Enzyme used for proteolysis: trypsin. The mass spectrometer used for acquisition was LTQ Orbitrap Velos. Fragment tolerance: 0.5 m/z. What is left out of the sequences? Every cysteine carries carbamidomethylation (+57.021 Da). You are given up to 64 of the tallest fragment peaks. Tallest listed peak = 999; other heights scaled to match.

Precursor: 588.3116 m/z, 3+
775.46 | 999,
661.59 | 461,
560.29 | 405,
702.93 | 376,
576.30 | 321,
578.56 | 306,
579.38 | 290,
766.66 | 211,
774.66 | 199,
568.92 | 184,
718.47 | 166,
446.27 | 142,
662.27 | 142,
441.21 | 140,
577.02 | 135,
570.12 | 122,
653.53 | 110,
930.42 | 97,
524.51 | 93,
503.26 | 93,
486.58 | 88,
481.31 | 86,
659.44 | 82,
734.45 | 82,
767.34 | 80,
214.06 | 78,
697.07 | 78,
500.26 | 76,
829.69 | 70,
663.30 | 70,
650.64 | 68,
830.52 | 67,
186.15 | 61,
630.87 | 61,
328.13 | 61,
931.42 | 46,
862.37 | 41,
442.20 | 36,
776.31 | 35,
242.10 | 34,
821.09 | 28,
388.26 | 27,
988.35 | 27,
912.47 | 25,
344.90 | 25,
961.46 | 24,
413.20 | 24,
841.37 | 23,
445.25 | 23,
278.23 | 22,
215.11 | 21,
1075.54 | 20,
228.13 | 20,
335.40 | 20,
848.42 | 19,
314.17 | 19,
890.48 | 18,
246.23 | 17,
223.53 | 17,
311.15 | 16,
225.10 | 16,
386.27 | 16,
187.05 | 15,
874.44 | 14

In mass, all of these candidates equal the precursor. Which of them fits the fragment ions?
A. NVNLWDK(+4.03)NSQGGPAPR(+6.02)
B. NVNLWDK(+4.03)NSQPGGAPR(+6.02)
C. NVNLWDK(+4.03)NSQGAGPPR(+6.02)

NVNLWDK(+4.03)NSQGGPAPR(+6.02) (A). The number of matched b and y ions is 20 for A, 16 for B and 17 for C.

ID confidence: confident, 99%
Labelled peaks:
186.15,a2
214.06,b2
278.23,y2
328.13,b3
344.90,y7^2
388.26,y8^2
413.20,a4
441.21,b4
442.20,b4 isotope
445.25,y9^2
446.27,y4
503.26,y5
560.29,y6
568.92,y11^2
630.87,b11^2
659.44,b12^2
661.59,y12^2
718.47,y13^2
734.45,b14-H2O^2
775.46,y14^2 or y8
874.44,b7
988.35,b8
1075.54,b9